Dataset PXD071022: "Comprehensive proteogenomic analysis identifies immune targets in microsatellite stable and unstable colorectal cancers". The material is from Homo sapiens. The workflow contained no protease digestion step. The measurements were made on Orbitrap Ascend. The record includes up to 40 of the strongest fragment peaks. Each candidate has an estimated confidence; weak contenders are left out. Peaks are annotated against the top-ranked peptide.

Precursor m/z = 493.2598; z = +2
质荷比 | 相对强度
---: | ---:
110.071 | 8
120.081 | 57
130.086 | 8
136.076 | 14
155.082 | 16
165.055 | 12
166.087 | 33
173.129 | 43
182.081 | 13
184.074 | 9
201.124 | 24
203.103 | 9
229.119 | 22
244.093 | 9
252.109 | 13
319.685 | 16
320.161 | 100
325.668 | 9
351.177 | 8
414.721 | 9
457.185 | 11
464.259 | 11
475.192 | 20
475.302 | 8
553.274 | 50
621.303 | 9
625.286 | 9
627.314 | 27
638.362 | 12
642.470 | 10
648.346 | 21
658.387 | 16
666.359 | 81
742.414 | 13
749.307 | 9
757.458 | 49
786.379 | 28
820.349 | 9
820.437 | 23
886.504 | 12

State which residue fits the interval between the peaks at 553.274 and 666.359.
With a residue mass of 113.084, leucine or isoleucine (L/I) matches the gap of 113.085.

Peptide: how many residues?
The peptide is 9 residues long.

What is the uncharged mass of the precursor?
It is 984.505 Da, since (m/z − 1.00728) × 2 gives that value.

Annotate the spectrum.
166.087 → y1 +F
320.161 → y3 +PG
203.103 → b2 +TT
553.274 → b5 +VHN
666.359 → b6 +I
820.437 → b8 +PG
648.346 → b6-H2O
638.362 → a6
155.082 → int. PG
173.129 → int. TV-CO
201.124 → int. TV
252.109 → int. HN
351.177 → int. VHN
464.259 → int. VHNI
110.071 → H immonium
120.081 → F immonium

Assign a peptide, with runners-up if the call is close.
TTVHNIPGF, 98%

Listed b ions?
b2, b5, b6 and b8.

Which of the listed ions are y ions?
y1 and y3.

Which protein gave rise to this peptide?
Protein kintoun (DNAAF2, Q9NVR5), residues 793 to 801.